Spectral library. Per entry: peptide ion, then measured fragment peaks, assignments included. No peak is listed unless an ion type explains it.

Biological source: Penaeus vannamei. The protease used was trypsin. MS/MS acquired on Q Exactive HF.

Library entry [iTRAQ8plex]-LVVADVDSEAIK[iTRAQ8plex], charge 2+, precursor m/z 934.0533
102.055   11 immonium E
390.298   11 a1
418.295   86 b1
451.316   100 y1
489.365   9 a2
517.363   49 b2
564.406   15 y2
616.433   27 b3
635.438   10 y3
687.470   9 b4
802.503   18 b5
851.526   13 y5
1016.594   12 b7
1251.681   15 y9
1303.691   11 b10
1350.724   10 y10
1449.804   8 y11
How sure: very strong, 99%

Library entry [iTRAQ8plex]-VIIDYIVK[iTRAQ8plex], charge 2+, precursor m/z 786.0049
136.076   31 immonium Y
305.209   40 cleaved tag
376.285   14 a1
392.181   6 int IDY
404.278   100 b1
451.315   58 y1
505.265   4 int IIDY
517.362   41 b2
550.384   28 y2
630.446   15 b3
663.466   9 y3
745.474   29 b4
826.529   13 y4
908.536   19 b5
941.555   8 y5
1021.624   13 b6
1054.633   14 y6
1120.691   7 b7
How sure: very strong, 99%

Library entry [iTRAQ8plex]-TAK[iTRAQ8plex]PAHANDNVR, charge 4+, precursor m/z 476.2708
110.071   100 immonium H
175.118   25 y1
406.259   11 b1
413.201   23 y7²⁺
455.301   76 b3²⁺
467.280   74 b8³⁺
539.345   38 b5²⁺
617.298   23 y5
688.335   44 y6
896.425   10 y8
993.491   10 y9
How sure: very strong, 99%

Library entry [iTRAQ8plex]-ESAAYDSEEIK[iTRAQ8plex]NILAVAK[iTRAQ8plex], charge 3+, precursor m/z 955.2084
136.076   43 immonium Y
434.252   87 b1
451.314   100 y1
521.283   20 b2
522.355   39 y2
592.328   21 b3
621.426   21 y3
663.355   21 b4
692.461   28 y4
805.545   26 y5
826.426   12 b5
916.485   11 b11²⁺
962.094   10 y12²⁺
973.500   20 b12²⁺
1030.047   16 b13²⁺
1086.590   12 b14²⁺
1122.109   14 b15²⁺
1215.695   11 y17²⁺
1286.558   12 b9
1399.657   10 b10
How sure: very strong, 99%

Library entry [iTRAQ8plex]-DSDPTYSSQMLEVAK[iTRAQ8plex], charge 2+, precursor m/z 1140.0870
136.076   13 immonium Y
305.209   12 cleaved tag
420.237   39 b1
451.315   37 y1
507.269   11 b2
522.352   21 y2
604.285   7 b3-H2O
621.420   11 y3
622.296   100 b3
750.464   7 y4
820.394   8 b5
983.459   9 b6
1285.578   6 b9
1416.618   5 b10
1657.880   13 y12
How sure: very strong, 99%